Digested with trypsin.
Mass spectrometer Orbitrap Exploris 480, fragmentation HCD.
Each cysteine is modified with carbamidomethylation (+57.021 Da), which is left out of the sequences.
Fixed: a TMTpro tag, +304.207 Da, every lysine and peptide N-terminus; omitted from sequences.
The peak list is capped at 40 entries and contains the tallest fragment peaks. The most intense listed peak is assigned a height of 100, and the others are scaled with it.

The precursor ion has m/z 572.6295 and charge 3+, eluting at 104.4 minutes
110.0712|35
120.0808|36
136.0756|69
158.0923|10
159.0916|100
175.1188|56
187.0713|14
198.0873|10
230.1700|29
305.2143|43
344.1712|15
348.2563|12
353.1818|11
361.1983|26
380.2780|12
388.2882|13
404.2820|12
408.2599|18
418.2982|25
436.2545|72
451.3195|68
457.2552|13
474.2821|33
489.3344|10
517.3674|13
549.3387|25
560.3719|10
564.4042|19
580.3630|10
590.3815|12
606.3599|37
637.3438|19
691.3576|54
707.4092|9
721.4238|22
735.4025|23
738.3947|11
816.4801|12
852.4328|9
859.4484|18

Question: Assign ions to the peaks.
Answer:
y1 +R 175.12
y2 +W 361.20
y3 +L 474.28
y4 +Y 637.34
y5 +T 738.39
y6 +N 852.43
b1 +M 436.25
b2 +L 549.34
b3 +G 606.36
b4 +E 735.40
y1-NH3 158.09
y2-NH3 344.17
y3-NH3 457.26
a1 408.26
a4 707.41
internal GE 187.07
immonium Y 136.08
immonium W 159.09
intact tag 305.21

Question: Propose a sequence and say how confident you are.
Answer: MLGEENTYLWR, almost certain, 99%

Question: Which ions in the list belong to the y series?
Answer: y1, y2, y3, y4, y5 and y6.

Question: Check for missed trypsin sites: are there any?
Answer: No missed cleavages.